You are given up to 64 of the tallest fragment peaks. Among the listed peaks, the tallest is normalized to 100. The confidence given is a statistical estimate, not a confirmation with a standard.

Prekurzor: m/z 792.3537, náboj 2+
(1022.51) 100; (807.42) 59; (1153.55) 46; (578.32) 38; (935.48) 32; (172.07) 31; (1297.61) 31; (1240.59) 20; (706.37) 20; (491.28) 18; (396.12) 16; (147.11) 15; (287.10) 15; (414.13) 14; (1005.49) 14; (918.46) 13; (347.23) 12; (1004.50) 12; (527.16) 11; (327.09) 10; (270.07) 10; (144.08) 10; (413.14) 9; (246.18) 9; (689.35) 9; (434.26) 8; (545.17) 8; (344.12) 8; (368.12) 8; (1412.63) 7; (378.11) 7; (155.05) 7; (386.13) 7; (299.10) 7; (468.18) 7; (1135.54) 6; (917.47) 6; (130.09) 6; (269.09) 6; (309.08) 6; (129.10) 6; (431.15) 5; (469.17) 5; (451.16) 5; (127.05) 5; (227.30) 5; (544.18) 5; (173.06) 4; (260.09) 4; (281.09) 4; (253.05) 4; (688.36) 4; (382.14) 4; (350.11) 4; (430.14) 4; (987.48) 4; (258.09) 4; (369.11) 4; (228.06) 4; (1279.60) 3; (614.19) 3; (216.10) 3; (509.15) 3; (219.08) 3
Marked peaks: 147.11 y1 | 246.18 y2 | 347.23 y3 | 434.26 y4 | 491.28 y5 | 578.32 y6 | 706.37 y7 | 807.42 y8 | 935.48 y9 | 1022.51 y10 | 1153.55 y11 | 1240.59 y12 | 1297.61 y13 | 1412.63 y14 | 172.07 b2 | 287.10 b3 | 344.12 b4 | 431.15 b5 | 129.10 y1-H2O | 130.09 y1-NH3 | 688.36 y7-H2O | 689.35 y7-NH3 | 917.47 y9-H2O | 918.46 y9-NH3 | 1004.50 y10-H2O | 1005.49 y10-NH3 | 1135.54 y11-H2O | 1279.60 y13-H2O | 155.05 b2-NH3 | 269.09 b3-H2O | 270.07 b3-NH3 | 327.09 b4-NH3 | 413.14 b5-H2O | 414.13 b5-NH3 | 544.18 b6-H2O | 545.17 b6-NH3 | 144.08 a2 | 173.06 int GD | 216.10 int SQ | 219.08 int SM | 260.09 int DGS
Leading candidate: NGDGSMSQTQSGSTVK (very strong)
Calculated monoisotopic mass: 1582.6893 Da
Precursor mass error: +2.2 ppm
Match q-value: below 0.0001
Source protein: Protease 1 (P15636)
Protein's organism: Achromobacter lyticus
Neutral mass: 1582.693 Da
Cleavage: one end was not made by the enzyme
Order not fixed by the main ion series: N1-G2

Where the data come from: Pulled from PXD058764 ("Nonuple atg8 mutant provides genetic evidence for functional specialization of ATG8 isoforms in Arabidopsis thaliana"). The sample originates from Arabidopsis thaliana. Sample conditions: strain: Col-0; material: seedlings, 7-day-old; extract: streptavidin pull-down of biotinylated proteins, on-bead trypsin digest. The proteins underwent trypsin digestion. Which instrument and fragmentation? Orbitrap Exploris 480 and HCD.